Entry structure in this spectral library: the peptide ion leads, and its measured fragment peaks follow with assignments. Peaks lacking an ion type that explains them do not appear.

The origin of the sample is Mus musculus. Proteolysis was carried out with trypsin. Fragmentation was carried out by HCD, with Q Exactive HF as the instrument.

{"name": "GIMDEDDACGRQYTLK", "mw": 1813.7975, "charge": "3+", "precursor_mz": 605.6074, "peaks": {"101.072": [9, "imm Q"], "102.055": [12, "imm E"], "104.053": [36, "imm M"], "129.102": [32, "y1-H2O"], "130.086": [18, "y1-NH3"], "136.076": [35, "imm Y"], "143.118": [100, "a2"], "147.113": [35, "y1"], "171.113": [23, "b2"], "215.138": [5, "TL internal"], "217.082": [7, "DE-CO internal"], "219.080": [5, "MD-CO internal"], "245.076": [6, "DE internal"], "247.075": [7, "MD internal"], "260.197": [8, "y2"], "520.273": [8, "y9 2+"], "577.781": [10, "y10 2+"], "635.299": [11, "y11 2+"], "699.822": [22, "y12 2+"], "748.328": [5, "y13-H2O 2+"], "757.333": [39, "y13 2+"], "822.855": [43, "y14 2+"], "968.492": [5, "y8"]}}
Confidence in the match: 0.99

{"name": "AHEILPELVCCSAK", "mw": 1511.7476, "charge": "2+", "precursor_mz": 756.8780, "peaks": {"102.055": [11, "imm E"], "110.072": [48, "imm H"], "129.103": [44, "y1-H2O"], "130.086": [22, "y1-NH3"], "147.113": [47, "y1"], "181.111": [14, "a2"], "209.103": [86, "b2"], "267.109": [10, "HE internal"], "338.146": [76, "b3"], "408.191": [8, "y4"], "423.235": [9, "a4"], "451.230": [39, "b4"], "511.197": [15, "y5"], "564.315": [21, "b5"], "721.362": [14, "y13 2+"], "723.355": [11, "y7"], "949.449": [100, "y9"], "1062.533": [38, "y10"], "1175.625": [29, "y11"], "1304.661": [35, "y12"]}}
Confidence in the match: 0.90

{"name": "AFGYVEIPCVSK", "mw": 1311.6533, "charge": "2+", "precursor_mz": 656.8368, "peaks": {"102.055": [16, "imm E"], "120.081": [100, "imm F"], "129.103": [55, "y1-H2O"], "130.086": [39, "y1-NH3"], "136.076": [73, "imm Y"], "147.113": [49, "y1"], "191.118": [52, "a2"], "193.097": [11, "GY-CO internal"], "201.123": [14, "VE-CO internal"], "219.113": [32, "b2"], "221.092": [5, "GY internal"], "229.118": [10, "VE internal"], "234.145": [13, "y2"], "276.134": [24, "b3"], "533.277": [72, "y5"], "646.360": [19, "y6"], "775.398": [25, "y7"], "856.468": [12, "y8-H2O"], "874.472": [43, "y8"], "1094.547": [24, "y10"]}}
Confidence in the match: 0.99

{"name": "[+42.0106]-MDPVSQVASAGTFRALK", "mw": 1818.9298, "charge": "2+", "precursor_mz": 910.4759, "peaks": {"101.072": [5, "imm Q"], "104.053": [3, "imm M"], "120.081": [12, "imm F"], "129.102": [15, "y1-H2O"], "130.087": [10, "y1-NH3"], "147.113": [18, "y1"], "169.134": [30, "PV-CO internal"], "174.058": [11, "b1"], "197.128": [18, "PV internal"], "216.098": [8, "SQ internal"], "260.197": [5, "y2"], "266.150": [10, "PVS-H2O internal"], "284.160": [24, "PVS internal"], "289.086": [7, "b2"], "312.156": [12, "DPV internal"], "315.166": [9, "VSQ internal"], "358.141": [4, "a3"], "386.138": [44, "b3"], "399.190": [5, "DPVS internal"], "412.220": [19, "PVSQ internal"], "457.213": [14, "a4"], "485.207": [37, "b4"], "487.337": [5, "y4"], "511.290": [11, "y10 2+"], "554.233": [6, "b5-H2O"], "572.237": [15, "b5"], "582.323": [6, "PVSQVA internal"], "624.857": [5, "y12 2+"], "634.402": [6, "y5"], "668.372": [27, "y13 2+"], "682.287": [5, "b6-H2O"], "735.450": [6, "y6"], "757.423": [10, "y15-H2O 2+"], "766.435": [99, "y15 2+"], "792.474": [28, "y7"], "799.366": [18, "b7"], "823.947": [13, "y16 2+"], "863.513": [21, "y8"], "901.473": [7, "p-H2O 2+"], "901.962": [10, "p-NH3 2+"], "950.543": [50, "y9"], "1003.559": [6, "y10-H2O"], "1021.580": [100, "y10"], "1120.649": [46, "y11"], "1248.713": [27, "y12"], "1318.714": [6, "y13-NH3"], "1335.744": [48, "y13"], "1434.811": [7, "y14"], "1531.852": [5, "y15"]}}
Confidence in the match: 0.99

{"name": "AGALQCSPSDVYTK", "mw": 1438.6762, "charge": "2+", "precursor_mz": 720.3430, "peaks": {"101.071": [12, "a2"], "129.066": [11, "b2"], "129.103": [16, "y1-H2O"], "130.086": [10, "y1-NH3"], "136.075": [6, "imm Y"], "147.113": [17, "y1"], "157.133": [7, "AL-CO internal"], "185.128": [6, "AL internal"], "200.103": [78, "b3"], "232.074": [5, "QC internal"], "242.150": [24, "LQ internal"], "248.160": [10, "y2"], "285.192": [42, "a4"], "300.118": [6, "PSD internal"], "313.188": [27, "b4"], "411.225": [25, "y3"], "441.246": [7, "b5"], "510.292": [15, "y4"], "555.249": [12, "y10-H2O 2+"], "612.289": [7, "y11-NH3 2+"], "625.317": [6, "y5"], "712.353": [6, "y6"], "809.404": [47, "y7"], "896.436": [43, "y8"], "999.446": [100, "y9"], "1110.480": [49, "y10-NH3"], "1127.506": [38, "y10"], "1240.582": [6, "y11"]}}
Confidence in the match: 0.90